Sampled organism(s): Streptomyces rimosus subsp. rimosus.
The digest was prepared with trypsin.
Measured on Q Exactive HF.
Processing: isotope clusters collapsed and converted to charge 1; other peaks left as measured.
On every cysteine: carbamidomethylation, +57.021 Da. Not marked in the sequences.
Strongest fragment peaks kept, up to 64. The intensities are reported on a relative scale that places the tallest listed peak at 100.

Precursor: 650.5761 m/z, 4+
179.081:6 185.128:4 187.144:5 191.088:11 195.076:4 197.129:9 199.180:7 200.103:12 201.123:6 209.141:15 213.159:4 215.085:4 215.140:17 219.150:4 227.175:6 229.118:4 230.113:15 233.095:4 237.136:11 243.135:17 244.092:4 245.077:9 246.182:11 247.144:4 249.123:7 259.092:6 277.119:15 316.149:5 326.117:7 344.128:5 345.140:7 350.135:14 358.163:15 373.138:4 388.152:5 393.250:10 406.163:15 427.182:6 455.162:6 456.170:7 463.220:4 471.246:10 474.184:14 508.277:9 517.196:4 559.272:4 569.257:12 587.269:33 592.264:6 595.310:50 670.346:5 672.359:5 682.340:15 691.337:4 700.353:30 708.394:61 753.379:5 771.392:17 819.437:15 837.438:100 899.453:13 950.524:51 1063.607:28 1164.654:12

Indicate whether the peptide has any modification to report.
No, none.

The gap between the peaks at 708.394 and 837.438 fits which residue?
The spacing comes out at 129.044. That corresponds to glutamate (E), residue mass 129.043.

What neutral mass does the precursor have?
(m/z − 1.00728) × 4 = 2598.275 Da.

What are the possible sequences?
* TQDELLAQFEEMTLIELSDFVK 99%

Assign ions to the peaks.
246.182 [y2], 393.250 [y3], 197.129 [y3²⁺], 508.277 [y4], 595.310 [y5], 708.394 [y6], 837.438 [y7], 950.524 [y8], 1063.607 [y9], 1164.654 [y10], 230.113 [b2], 345.140 [b3], 474.184 [b4], 587.269 [b5], 700.353 [b6], 771.392 [b7], 899.453 [b8], 456.170 [b4-H2O], 569.257 [b5-H2O], 682.340 [b6-H2O], 753.379 [b7-H2O], 559.272 [a5], 672.359 [a6], 185.128 [internal-LA], 187.144 [internal-TL-CO], 199.180 [internal-LL-CO], 200.103 [internal-AQ], 201.123 [internal-LS], 215.085 [internal-MT-H2O], 215.140 [internal-TL], 219.150 [internal-FV-CO], 227.175 [internal-LL], 233.095 [internal-MT], 243.135 [internal-EL], 244.092 [internal-QD], 245.077 [internal-DE], 247.144 [internal-FV], 249.123 [internal-FE-CO], 259.092 [internal-EE], 277.119 [internal-FE], 316.149 [internal-LSD], 350.135 [internal-SDF], 358.163 [internal-DEL], 373.138 [internal-QDE], 388.152 [internal-FEE-H2O], 406.163 [internal-FEE], 463.220 [internal-LSDF], 471.246 [internal-DELL]

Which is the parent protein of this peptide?
Large ribosomal subunit protein bL12 (rplL, A0ABY3Z4W8), residues 5 to 26.

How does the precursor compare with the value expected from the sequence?
That is an error of -0.8 ppm, since the calculated m/z is 650.5766.